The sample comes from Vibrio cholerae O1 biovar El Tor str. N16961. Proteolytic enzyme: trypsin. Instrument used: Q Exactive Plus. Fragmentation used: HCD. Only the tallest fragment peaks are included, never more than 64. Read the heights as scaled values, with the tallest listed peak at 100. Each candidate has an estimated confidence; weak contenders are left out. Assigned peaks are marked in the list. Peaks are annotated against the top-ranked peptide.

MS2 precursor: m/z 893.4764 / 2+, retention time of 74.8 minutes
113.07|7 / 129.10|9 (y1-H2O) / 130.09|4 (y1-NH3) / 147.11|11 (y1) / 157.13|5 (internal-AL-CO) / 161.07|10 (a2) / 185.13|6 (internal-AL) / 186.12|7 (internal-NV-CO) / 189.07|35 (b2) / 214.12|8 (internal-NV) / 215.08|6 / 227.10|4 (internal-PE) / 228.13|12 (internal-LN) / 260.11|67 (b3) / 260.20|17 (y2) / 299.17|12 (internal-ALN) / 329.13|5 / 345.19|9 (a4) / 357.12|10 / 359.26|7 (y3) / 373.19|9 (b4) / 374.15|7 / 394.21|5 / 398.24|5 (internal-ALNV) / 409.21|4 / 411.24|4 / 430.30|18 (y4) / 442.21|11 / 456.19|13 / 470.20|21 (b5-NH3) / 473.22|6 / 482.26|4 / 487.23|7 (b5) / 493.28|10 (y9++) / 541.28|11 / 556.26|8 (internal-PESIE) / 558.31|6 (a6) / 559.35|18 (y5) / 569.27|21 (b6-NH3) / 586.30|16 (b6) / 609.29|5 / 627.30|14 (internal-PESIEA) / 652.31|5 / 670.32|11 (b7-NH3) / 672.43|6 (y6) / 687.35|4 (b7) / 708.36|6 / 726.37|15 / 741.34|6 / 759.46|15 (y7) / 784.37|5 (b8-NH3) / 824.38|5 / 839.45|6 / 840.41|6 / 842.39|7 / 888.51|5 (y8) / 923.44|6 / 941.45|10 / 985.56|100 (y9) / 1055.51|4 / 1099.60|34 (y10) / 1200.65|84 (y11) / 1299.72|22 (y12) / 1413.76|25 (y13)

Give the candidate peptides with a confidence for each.
GMALNVTNPESIEAVLK [99%]

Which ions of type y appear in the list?
y1, y2, y3, y4, y5, y6, y7, y8, y9, y10, y11, y12 and y13.

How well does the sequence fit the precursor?
The deviation from the calculated m/z of 893.4744 is +2.2 ppm.

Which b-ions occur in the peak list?
b2, b3, b4, b5, b6 and b7.